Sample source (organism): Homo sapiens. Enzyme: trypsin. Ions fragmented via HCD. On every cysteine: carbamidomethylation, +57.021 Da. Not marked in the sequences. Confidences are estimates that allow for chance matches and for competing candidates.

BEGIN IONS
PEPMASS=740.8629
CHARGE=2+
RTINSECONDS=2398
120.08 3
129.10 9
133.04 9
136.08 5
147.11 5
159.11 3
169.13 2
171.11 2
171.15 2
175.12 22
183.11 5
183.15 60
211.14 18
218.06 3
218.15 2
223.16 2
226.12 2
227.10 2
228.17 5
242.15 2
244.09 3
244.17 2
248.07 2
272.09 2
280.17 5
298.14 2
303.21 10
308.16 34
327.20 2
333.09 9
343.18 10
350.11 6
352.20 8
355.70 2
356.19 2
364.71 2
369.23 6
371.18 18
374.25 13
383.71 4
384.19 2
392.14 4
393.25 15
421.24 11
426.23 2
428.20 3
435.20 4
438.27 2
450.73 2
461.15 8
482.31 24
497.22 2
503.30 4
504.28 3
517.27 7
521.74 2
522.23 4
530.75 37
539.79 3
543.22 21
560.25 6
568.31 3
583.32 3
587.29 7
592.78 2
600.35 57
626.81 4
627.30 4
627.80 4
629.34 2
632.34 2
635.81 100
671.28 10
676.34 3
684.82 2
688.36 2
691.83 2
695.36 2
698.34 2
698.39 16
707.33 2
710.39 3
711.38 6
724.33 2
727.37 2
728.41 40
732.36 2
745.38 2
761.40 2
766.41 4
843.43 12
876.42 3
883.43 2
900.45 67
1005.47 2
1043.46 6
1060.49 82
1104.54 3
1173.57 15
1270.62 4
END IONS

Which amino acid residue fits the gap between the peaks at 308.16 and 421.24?
The gap amounts to 113.08; the matching residue is leucine or isoleucine (L/I) at residue mass 113.08.

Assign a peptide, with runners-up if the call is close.
[Gln->pyro-Glu]-QVPICGDQPEAKR
Match confidence: 99%
Alternative assignments: -

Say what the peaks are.
133.04 [imm. C(cam)] | 175.12 [y1] | 183.11 [a2] | 183.15 [int(PI-CO)] | 211.14 [int(PI)] | 218.06 [int(CG)] | 226.12 [int(QP)] | 227.10 [int(PE)] | 244.09 [int(DQ)] | 280.17 [a3] | 298.14 [int(PEA)] | 303.21 [y2] | 308.16 [b3] | 333.09 [int(CGD)] | 355.70 [y6-H2O++] | 356.19 [y6-NH3++] | 364.71 [y6++] | 371.18 [int(PIC)] | 374.25 [y3] | 393.25 [a4] | 421.24 [b4] | 426.23 [int(PEAK)] | 428.20 [int(PICG)] | 450.73 [y8++] | 461.15 [int(CGDQ)] | 503.30 [y4] | 521.74 [y9-H2O++] | 522.23 [y9-NH3++] | 530.75 [y9++] | 543.22 [int(PICGD)] | 583.32 [y5-NH3] | 587.29 [y10++] | 600.35 [y5] | 626.81 [y11-H2O++] | 627.30 [y11-NH3++] | 627.80 [y11-NH3++ isotope] | 635.81 [y11++] | 671.28 [int(PICGDQ)] | 676.34 [y12-H2O++] | 710.39 [y6-H2O] | 711.38 [y6-NH3] | 728.41 [y6] | 843.43 [y7] | 883.43 [y8-NH3] | 900.45 [y8] | 1043.46 [y9-NH3] | 1060.49 [y9] | 1173.57 [y10] | 1270.62 [y11]

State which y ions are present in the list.
y1, y2, y3, y4, y5, y6, y7, y8, y9, y10 and y11.